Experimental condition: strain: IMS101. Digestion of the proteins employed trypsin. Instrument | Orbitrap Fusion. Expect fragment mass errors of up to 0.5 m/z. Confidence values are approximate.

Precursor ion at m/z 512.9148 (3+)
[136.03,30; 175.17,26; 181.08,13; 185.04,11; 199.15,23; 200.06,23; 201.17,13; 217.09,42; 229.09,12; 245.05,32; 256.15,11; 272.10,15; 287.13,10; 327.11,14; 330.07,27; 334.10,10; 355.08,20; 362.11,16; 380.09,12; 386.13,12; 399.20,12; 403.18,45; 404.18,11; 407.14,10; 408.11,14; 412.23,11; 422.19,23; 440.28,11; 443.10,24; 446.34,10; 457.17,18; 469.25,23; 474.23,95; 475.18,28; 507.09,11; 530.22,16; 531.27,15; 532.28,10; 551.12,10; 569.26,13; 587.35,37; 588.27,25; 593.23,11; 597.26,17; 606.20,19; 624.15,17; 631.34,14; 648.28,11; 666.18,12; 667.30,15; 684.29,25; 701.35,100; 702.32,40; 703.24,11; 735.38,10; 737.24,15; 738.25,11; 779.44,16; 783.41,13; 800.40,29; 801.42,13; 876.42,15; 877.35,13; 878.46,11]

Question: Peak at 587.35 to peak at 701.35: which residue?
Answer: Taking the difference yields 114.00, in agreement with asparagine (N), residue mass 114.04.

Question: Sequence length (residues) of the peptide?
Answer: 13 residues long.

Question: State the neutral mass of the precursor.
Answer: 1535.723 Da, from (m/z − 1.00728) × 3.

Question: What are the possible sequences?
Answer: DEYSELVNIANNR
Match confidence: high, 99%
Other possibilities: nothing close

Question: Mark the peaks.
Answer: 175.17 y1, 403.18 y3, 474.23 y4, 587.35 y5, 701.35 y6, 800.40 y7, 245.05 b2, 408.11 b3, 624.15 b5, 737.24 b6, 272.10 y2-NH3, 386.13 y3-NH3, 569.26 y5-H2O, 606.20 b5-H2O, 217.09 a2, 380.09 a3, 457.17 y4-NH3 or y8^2, 507.09 precursor-H2O^3, 136.03 imm Y, 404.18 y3 13C, 475.18 y4 13C, 702.32 y6 13C, 801.42 y7 13C

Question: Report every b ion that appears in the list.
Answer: b2, b3, b5 and b6.